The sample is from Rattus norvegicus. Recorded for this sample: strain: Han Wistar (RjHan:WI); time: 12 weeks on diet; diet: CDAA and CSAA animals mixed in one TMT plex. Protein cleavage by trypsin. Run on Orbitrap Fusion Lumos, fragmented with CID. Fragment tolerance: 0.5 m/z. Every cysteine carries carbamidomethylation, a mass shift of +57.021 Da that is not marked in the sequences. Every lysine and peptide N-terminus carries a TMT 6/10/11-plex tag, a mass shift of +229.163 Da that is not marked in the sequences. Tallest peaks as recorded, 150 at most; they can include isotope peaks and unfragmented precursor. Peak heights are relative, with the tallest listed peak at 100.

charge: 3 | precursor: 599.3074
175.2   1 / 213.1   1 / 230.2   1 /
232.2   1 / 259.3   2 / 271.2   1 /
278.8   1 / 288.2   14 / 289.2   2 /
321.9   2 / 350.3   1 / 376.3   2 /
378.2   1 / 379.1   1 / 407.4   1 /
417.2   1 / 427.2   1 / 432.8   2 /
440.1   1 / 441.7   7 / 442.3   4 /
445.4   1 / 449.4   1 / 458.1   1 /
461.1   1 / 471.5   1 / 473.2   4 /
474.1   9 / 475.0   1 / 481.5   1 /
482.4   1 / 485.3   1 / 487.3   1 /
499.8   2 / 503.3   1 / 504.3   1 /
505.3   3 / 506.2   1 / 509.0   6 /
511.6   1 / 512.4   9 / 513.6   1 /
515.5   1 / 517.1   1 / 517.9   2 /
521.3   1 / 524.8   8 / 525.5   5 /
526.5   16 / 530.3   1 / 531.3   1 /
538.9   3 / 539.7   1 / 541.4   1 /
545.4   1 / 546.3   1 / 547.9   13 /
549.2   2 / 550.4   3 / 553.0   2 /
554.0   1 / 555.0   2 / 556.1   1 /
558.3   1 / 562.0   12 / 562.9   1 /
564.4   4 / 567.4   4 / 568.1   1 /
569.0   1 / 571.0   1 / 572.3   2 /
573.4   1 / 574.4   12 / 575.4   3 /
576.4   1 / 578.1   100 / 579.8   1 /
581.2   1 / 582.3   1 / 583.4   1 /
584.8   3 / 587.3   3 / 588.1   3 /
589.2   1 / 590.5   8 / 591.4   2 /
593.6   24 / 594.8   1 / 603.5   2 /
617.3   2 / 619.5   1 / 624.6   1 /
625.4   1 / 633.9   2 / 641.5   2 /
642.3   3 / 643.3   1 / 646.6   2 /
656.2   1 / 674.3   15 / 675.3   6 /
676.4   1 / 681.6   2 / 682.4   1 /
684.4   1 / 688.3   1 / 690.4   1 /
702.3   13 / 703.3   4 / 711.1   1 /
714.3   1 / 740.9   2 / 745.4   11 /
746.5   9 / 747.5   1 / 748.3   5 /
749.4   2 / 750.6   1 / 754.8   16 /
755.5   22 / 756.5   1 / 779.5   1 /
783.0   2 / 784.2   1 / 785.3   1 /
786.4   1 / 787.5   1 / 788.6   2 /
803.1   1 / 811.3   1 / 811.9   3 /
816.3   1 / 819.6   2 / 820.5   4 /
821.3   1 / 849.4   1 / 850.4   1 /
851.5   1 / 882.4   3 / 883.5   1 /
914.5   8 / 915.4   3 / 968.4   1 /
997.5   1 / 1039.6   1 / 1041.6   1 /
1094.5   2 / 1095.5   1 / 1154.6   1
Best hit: GGTEQPDHAGSLELR [99%]
Modified residues: only the fixed ones
Molecular formula: C72[13C]4H123N22[15N]O27
Monoisotopic mass: 1794.9063 Da
Precursor error: -3.3 ppm
Explained intensity: 35%
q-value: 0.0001
Source protein: Arf-GAP with Rho-GAP domain, ANK repeat and PH domain-containing protein 1 (Arap1, A0A8I6AQA1)
Residues: 440-454
Taxon: Rattus norvegicus
Fragment assignments:
288.2,y2
441.7,y8^2
526.5,b8^2
538.9,y10-18^2
547.9,y10^2
562.0,b9^2
574.4,b4
575.4,b4 iso1
590.5,b10^2
593.6,parent-18^3
674.3,y6 or a5
702.3,b5
703.3,b5 iso1
745.4,y7
754.8,b13^2
882.4,y8
883.5,y8 iso1
914.5,b7
915.4,b7 iso1